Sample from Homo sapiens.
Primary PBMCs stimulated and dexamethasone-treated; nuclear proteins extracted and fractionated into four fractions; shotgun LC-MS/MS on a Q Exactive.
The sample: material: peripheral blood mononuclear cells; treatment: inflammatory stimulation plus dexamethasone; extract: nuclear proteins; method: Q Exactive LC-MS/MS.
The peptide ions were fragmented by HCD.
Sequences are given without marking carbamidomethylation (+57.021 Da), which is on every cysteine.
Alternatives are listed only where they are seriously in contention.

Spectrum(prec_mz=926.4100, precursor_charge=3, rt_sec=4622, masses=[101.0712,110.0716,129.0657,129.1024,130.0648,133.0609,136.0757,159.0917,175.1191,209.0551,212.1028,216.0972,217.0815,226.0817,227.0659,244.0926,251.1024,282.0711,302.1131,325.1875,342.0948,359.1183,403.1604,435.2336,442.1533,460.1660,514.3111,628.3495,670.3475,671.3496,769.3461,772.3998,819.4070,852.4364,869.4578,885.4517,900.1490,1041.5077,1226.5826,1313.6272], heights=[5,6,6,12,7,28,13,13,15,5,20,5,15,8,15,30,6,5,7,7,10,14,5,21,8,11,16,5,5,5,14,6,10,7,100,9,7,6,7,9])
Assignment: DQDTWDYTNPNLSGQGDPGSNPNKR picked at isotope +1 70% or DQDTWDYTN[Deamidated]PNLSGQGDPGSNPNKR 20%
Protein match: Heterogeneous nuclear ribonucleoprotein L (HNRNPL, P14866); Taxon: Homo sapiens; Precursor neutral mass: 2776.208 Da (M+1 peak)
What each peak is, taking the likeliest candidate: 175.1191: y(1), 514.3111: y(4), 628.3495: y(5), 772.3998: y(7), 869.4578: y(8), 435.2336: y(8)^2, 1041.5077: y(10), 1226.5826: y(12), 1313.6272: y(13), 819.4070: y(16)^2, 244.0926: b(2), 359.1183: b(3), 460.1660: b(4), 852.4364: y(8)-NH3, 226.0817: b(2)-H2O, 227.0659: b(2)-NH3, 342.0948: b(3)-NH3, 442.1533: b(4)-H2O, 216.0972: a(2), 212.1028: internal-NP, 217.0815: internal-DT, 302.1131: internal-WD, 325.1875: internal-PNL, 403.1604: internal-DTW, 101.0712: imm Q, 136.0757: imm Y, 159.0917: imm W